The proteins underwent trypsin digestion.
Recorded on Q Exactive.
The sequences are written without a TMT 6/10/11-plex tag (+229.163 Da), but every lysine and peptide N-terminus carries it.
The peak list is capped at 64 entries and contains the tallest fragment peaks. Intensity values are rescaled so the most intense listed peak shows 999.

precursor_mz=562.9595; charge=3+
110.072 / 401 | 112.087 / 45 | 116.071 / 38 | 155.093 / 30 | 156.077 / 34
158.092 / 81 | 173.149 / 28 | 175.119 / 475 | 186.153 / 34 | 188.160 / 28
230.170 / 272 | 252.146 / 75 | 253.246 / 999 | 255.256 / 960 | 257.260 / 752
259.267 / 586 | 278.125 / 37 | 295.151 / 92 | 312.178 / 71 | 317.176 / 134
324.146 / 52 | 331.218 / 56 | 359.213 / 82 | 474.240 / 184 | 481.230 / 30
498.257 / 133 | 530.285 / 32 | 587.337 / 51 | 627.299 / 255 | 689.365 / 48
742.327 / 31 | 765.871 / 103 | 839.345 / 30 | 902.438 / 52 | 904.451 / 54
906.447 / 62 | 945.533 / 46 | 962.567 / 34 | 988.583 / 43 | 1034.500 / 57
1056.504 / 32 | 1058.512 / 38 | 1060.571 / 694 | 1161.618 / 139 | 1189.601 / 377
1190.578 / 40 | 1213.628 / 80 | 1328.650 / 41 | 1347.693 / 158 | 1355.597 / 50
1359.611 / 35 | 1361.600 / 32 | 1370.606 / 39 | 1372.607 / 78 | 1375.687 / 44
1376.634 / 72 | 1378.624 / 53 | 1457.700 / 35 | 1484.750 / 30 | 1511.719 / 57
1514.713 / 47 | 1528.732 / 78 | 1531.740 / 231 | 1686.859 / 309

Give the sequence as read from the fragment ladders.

The 3+ precursor at m/z 562.9595 corresponds to a neutral mass of 1685.857 Da.

y ions: C-terminus first, starting mass water plus a proton (19.018):
y1 175.119: +156.101 = R
y2 312.178: +137.059 = H
y3 498.257: +186.079 = W
y4 627.299: +129.042 = E
y5 742.327: +115.028 = D
y7 1213.628: +471.301 = maybe K(+229.16) + N; order not shown
y8 1328.650: +115.022 = D
Interval from the last y ion to the full peptide (MH+): 358.21 = E with the terminal +229.16

Reading from the N-terminal end, the b series starts at a proton (1.007):
b1 359.213: +358.206 = E with the terminal +229.16
b2 474.240: +115.027 = D
b4 945.533: +471.293 = maybe K(+229.16) + N; order not shown
b5 1060.571: +115.038 = D
b6 1189.601: +129.030 = E
b7 1375.687: +186.086 = W
Going from the last b ion to the whole peptide (MH+ minus water): 293.17 = maybe H + R; order not shown

Sequence with mass gaps: ED<gap 471.293>DEWHR.

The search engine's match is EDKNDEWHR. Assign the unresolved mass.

K(+229.16)N accounts for the 471.293 gap (calc. 471.301).
The whole peptide comes to 1685.853 Da, against 1685.857 measured.

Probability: 99%
Fragment ions: 110.072 imm(H); 112.087 imm(R-NH3); 158.092 y1-NH3; 175.119 y1; 230.170 cleaved tag; 295.151 y2-NH3; 312.178 y2; 331.218 a1; 359.213 b1; 474.240 b2; 481.230 y3-NH3; 498.257 y3; 587.337 int DKN; 627.299 y4; 742.327 y5; 839.345 y6-NH3; 945.533 b4; 1060.571 b5; 1161.618 a6; 1189.601 b6; 1213.628 y7; 1328.650 y8; 1347.693 a7; 1375.687 b7; 1686.859 p